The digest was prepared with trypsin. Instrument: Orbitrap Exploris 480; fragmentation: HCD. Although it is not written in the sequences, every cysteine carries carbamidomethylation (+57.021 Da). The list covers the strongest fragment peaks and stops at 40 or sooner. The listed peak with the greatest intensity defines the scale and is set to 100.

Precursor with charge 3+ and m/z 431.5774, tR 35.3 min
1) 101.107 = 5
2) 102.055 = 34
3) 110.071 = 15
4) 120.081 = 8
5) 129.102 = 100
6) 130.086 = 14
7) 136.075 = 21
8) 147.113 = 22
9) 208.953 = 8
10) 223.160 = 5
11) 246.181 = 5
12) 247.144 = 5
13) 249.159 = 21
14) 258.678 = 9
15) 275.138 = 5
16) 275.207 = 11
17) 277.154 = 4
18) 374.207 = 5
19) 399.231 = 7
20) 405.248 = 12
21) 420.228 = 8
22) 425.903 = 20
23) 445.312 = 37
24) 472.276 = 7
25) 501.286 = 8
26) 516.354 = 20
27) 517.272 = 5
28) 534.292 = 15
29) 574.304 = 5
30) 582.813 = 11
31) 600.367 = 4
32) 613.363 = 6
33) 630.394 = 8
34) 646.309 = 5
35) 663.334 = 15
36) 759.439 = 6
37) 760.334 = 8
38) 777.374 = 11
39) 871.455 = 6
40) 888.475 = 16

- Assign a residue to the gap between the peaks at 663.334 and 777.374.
  Subtraction gives 114.040, which matches the residue mass of asparagine (N) (114.043).

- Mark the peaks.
  y1 (147.113), y2 (275.207), y4 (445.312), y4 2+ (223.160), y5 (516.354), y5 2+ (258.678), y6 (630.394), y7 (759.439), y8 (888.475), y9 2+ (501.286), y10 2+ (582.813), b3 (405.248), b4 (534.292), b5 (663.334), b6 (777.374), y1-H2O (129.102), y1-NH3 (130.086), y6-NH3 (613.363), y8-NH3 (871.455), y10-NH3 2+ (574.304), b2-NH3 (275.138), b5-NH3 (646.309), a1 (101.107), precursor-NH3 3+ (425.903), internal YI-CO (249.159), internal YI (277.154), immonium E (102.055), immonium Y (136.075)

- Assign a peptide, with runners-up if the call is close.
  KYIEENAGLKK
Assignment confidence: 99%

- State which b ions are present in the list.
  b3, b4, b5 and b6.

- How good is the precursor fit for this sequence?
  Expected m/z 431.5785; deviation -2.5 ppm.

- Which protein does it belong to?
  Alanine--tRNA ligase (alaS, Q8A0M6, Bacteroides thetaiotaomicron), residues 732 to 742 (not unique: other genes encoding it, 2).

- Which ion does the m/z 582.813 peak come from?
  m/z: 582.813 | Ion: y10 2+ | Description: the last 10 residues (YIEENAGLKK), charge 2+